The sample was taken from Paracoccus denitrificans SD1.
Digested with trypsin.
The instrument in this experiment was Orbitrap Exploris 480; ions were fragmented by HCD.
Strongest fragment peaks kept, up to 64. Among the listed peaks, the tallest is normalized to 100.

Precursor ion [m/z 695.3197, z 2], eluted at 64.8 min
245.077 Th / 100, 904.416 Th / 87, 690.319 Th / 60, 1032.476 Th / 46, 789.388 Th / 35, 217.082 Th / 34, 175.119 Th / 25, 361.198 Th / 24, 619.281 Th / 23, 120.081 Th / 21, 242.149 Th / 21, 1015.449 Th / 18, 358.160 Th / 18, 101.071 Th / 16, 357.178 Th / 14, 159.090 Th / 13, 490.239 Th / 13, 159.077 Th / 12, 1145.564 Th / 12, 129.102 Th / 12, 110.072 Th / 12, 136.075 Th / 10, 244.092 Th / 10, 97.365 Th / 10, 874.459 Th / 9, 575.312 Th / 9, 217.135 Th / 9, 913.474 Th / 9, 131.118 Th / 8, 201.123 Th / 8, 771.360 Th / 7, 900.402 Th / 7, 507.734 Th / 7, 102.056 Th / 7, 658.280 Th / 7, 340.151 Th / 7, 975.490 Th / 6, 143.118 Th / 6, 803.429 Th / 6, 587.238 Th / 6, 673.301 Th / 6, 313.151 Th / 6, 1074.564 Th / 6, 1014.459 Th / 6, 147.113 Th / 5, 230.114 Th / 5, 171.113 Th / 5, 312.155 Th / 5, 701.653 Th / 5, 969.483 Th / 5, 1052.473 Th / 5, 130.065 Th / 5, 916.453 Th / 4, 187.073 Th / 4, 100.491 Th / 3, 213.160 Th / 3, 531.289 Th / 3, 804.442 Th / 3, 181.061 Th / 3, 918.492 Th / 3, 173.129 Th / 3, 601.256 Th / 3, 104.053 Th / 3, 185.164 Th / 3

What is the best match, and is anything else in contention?
DELQDVAEEWR, 99%

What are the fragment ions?
imm. Q: 101.071
imm. E: 102.056
internal VA-CO: 143.118
imm. W: 159.090
internal VA: 171.113
y1: 175.119
a2: 217.082
internal LQ: 242.149
internal QD: 244.092
b2: 245.077
b3-H2O: 340.151
internal LQD: 357.178
b3: 358.160
y2: 361.198
y3: 490.239
y8-H2O 2+: 507.734
y4: 619.281
y5-NH3: 673.301
y5: 690.319
b7: 771.360
y6: 789.388
b8: 900.402
y7: 904.416
y8-H2O: 1014.459
y8-NH3: 1015.449
y8: 1032.476
y9: 1145.564